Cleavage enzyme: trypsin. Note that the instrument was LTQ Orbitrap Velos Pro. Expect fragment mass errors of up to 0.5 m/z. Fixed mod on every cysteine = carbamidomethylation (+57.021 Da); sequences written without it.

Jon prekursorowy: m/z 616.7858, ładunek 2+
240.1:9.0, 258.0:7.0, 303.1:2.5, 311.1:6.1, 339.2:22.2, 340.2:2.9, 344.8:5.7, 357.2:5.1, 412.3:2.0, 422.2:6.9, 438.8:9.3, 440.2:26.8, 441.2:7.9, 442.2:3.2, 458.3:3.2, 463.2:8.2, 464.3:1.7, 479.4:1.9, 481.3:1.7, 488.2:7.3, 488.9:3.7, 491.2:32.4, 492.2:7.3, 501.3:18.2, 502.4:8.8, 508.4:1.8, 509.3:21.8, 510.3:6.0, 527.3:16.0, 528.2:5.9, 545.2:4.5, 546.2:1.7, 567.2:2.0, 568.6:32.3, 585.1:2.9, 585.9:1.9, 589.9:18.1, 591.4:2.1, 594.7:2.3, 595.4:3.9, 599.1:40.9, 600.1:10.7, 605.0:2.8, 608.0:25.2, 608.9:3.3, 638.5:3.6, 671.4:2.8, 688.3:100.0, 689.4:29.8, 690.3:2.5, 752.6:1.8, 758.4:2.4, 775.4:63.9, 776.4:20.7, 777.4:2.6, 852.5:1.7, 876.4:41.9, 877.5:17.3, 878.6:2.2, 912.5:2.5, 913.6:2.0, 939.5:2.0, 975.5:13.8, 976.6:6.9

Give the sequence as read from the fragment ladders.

With m/z 616.7858 and charge 2+, the precursor has a neutral mass of 1231.557 Da.

y ladder, read from the C-terminal end, beginning with water plus a proton (19.018):
y2 303.1: +284.1 = a mass that would fit F + H, or H + M(+15.99), or K/Q + R
y3 463.2: +160.1 = C(+57.02)
y4 591.4: +128.2 = K/Q
y5 688.3: +96.9 = P
y6 775.4: +87.1 = S
y7 876.4: +101.0 = T
y8 975.5: +99.1 = V
Remainder from the last y ion to MH+: 257.1 = a mass that would fit A + W, or C(+57.02) + P, or E + K/Q, or R + T

The b series is read from the N-terminus and starts from a proton (1.007):
b2 258.0: +257.0 = a mass that would fit A + W, or C(+57.02) + P, or E + K/Q, or R + T
b3 357.2: +99.2 = V
b4 458.3: +101.1 = T
b5 545.2: +86.9 = S

That gives <gap 257.0>VTSP(K/Q)C<gap 284.1>; these steps do not settle the rest.

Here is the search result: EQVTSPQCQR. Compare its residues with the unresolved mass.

257.0 Da is EQ, whose residues add up to 257.101.
284.1 Da is QR, whose residues add up to 284.160.
Whole peptide: calculated 1231.562 Da, measured 1231.557.

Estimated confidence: 0.99
Matched peaks:
m/z 240.1: b2-H2O
m/z 258.0: b2
m/z 303.1: y2
m/z 339.2: b3-H2O
m/z 344.8: y5++
m/z 357.2: b3
m/z 438.8: y7++
m/z 440.2: b4-H2O
m/z 458.3: b4
m/z 463.2: y3
m/z 464.3: y3 iso1
m/z 488.2: y8++
m/z 527.3: b5-H2O
m/z 545.2: b5
m/z 546.2: b5 iso1
m/z 591.4: y4
m/z 608.0: p-H2O++
m/z 671.4: y5-NH3
m/z 688.3: y5
m/z 689.4: y5 iso1
m/z 758.4: y6-NH3
m/z 775.4: y6
m/z 776.4: y6 iso1
m/z 876.4: y7
m/z 877.5: y7 iso1
m/z 912.5: b8-H2O
m/z 975.5: y8
m/z 976.6: y8 iso1